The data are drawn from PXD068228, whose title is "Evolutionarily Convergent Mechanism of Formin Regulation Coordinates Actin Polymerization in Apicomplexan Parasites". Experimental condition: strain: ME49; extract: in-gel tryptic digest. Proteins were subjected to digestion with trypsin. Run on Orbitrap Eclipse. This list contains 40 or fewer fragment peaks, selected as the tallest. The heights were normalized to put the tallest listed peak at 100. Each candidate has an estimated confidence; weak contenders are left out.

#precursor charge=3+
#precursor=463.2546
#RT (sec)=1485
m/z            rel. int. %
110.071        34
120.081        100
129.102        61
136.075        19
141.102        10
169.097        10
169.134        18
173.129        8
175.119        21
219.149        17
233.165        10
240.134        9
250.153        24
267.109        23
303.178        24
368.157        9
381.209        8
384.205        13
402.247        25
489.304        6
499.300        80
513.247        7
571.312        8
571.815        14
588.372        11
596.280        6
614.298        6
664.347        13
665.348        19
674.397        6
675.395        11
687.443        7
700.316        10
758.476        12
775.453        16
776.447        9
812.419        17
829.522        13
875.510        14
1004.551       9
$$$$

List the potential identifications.
FVHETFKPVGAR, probability 0.99

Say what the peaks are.
- y1, 175.119
- y3, 303.178
- y4, 402.247
- y5, 499.300
- y5^2, 250.153
- y8, 875.510
- y9, 1004.551
- y10^2, 571.312
- y10^3, 381.209
- b3, 384.205
- b4, 513.247
- b5, 614.298
- b5-H2O, 596.280
- a2, 219.149
- int HE, 267.109
- int HET, 368.157
- immonium H, 110.071
- immonium F, 120.081